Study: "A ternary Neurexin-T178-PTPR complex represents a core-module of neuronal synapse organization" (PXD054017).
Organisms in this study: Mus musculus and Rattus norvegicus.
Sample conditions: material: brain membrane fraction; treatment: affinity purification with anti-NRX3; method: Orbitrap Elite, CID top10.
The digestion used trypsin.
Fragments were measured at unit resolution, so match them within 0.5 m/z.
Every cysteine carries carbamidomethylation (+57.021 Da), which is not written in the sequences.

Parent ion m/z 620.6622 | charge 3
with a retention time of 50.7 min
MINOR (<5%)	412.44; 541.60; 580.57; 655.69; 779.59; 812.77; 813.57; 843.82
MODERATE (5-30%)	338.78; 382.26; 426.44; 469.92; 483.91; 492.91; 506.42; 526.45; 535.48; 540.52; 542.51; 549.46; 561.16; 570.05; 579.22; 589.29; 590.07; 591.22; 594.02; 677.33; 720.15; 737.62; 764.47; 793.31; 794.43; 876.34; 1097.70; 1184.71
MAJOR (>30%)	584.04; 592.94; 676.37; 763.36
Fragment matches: 579.22: y4, 676.37: y5, 338.78: y5(2+), 763.36: y6, 382.26: y6(2+), 876.34: y7, 506.42: b4, 492.91: b8(2+), 1097.70: b9, 549.46: b9(2+), 1184.71: b10, 592.94: b10(2+), 779.59: b13(2+), 843.82: b14(2+), 561.16: y4-18, 426.44: b7-18(2+), 483.91: b8-18(2+), 540.52: b9-18(2+), 584.04: b10-18(2+), 677.33: y5 iso1, 764.47: y6 iso1
Interpretation: IRHVISYS[+27.9949]LSPFEQR [uncertain, 40%] or IRHVIS[+27.9949]YSLSPFEQR [uncertain, 40%] or [+27.9949]-IRHVISYSLSPFEQR [outside chance, 5%]
These differ only in where the modification sits.